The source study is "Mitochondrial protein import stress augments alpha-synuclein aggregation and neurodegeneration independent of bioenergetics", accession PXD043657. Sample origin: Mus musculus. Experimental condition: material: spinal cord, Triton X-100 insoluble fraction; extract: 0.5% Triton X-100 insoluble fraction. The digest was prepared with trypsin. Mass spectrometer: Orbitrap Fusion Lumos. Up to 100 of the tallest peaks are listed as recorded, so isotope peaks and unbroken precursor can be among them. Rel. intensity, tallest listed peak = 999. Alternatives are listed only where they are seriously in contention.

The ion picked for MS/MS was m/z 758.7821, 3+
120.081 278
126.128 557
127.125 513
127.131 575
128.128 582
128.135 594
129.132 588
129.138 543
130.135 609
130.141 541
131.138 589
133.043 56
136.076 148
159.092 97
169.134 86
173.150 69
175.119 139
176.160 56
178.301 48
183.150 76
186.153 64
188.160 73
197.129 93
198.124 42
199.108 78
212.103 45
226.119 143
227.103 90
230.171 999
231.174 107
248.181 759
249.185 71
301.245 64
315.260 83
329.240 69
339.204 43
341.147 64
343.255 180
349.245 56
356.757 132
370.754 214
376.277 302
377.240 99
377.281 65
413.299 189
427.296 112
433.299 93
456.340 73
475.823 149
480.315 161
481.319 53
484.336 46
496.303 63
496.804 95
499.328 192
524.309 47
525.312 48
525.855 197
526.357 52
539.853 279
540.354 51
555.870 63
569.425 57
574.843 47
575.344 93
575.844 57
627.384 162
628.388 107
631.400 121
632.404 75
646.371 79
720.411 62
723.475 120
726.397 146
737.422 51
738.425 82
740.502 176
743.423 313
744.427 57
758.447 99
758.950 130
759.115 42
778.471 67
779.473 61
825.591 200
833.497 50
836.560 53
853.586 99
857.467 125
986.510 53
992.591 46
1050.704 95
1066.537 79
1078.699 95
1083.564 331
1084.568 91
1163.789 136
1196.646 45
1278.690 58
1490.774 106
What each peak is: 175.12 y1, 646.37 y5, 743.42 y6, 857.47 y7, 986.51 y8, 1083.56 y9, 1196.65 y10, 740.50 b4, 370.75 b4++, 853.59 b5, 427.30 b5++, 475.82 b6++, 1078.70 b7, 539.85 b7++, 726.40 y6-NH3, 1066.54 y9-NH3, 723.48 b4-NH3, 836.56 b5-NH3, 825.59 a5, 1050.70 a7, 339.20 internal QIP, 341.15 internal PEN, 120.08 F immonium, 230.17 tag ion, 126.13 reporter, 127.13 reporter, 127.13 reporter, 128.13 reporter, 128.14 reporter, 129.13 reporter, 129.14 reporter, 130.14 reporter, 130.14 reporter, 131.14 reporter, 231.17 tag ion M+1, 540.35 b7++ M+1, 744.43 y6 M+1, 1084.57 y9 M+1
Top candidate: (+229.16)-RLIQIPQLPENPPNFLR - 0.99
Modified residues: a TMT 6/10/11-plex tag on the N-terminus; Chemical formula: C102[13C]4H173N28[15N]O26; Error: +1.5 ppm; Explained intensity: 62%; Cleavages seen: 10 of 16; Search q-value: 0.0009; From protein: Huntingtin-interacting protein 1 (Hip1, Q8VD75); Taxon: Mus musculus; Measured neutral mass: 2273.324 Da